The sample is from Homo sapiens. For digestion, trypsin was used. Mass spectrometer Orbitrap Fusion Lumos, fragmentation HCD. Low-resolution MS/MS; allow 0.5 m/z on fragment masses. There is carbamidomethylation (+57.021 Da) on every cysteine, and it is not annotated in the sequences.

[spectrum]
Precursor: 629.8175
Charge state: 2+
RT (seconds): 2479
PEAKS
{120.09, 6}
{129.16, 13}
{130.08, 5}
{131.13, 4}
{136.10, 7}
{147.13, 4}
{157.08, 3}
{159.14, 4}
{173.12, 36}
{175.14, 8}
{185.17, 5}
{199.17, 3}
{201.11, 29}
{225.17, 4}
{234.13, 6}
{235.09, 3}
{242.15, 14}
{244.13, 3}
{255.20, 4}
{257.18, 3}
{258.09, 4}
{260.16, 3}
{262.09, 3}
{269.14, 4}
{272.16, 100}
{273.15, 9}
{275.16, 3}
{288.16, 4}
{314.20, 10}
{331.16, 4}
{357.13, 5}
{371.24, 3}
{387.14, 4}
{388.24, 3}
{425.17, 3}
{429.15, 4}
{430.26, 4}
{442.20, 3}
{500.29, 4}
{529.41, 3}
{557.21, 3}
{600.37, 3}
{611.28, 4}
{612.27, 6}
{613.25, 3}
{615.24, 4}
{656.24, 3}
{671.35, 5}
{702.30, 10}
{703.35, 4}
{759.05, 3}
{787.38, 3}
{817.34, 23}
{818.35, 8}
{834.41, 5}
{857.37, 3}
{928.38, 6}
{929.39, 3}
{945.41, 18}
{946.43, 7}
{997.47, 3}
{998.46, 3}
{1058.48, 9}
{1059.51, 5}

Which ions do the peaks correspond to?
175.14: y1 | 272.16: y2 | 387.14: y3 | 500.29: y4 | 615.24: y5 | 702.30: y6 | 817.34: y7 | 945.41: y8 | 1058.48: y9 | 201.11: b2 | 314.20: b3 | 442.20: b4 | 557.21: b5 | 157.08: y1-H2O | 255.20: y2-NH3 | 928.38: y8-NH3 | 425.17: b4-NH3 | 173.12: a2 | 703.35: y6 13C | 818.35: y7 13C | 929.39: y8-NH3 13C | 946.43: y8 13C | 1059.51: y9 13C

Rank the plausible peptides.
SLLQDSDLDPR
Chance of being right: 0.99
Runners-up: none close

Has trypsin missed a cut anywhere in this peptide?
No site was missed.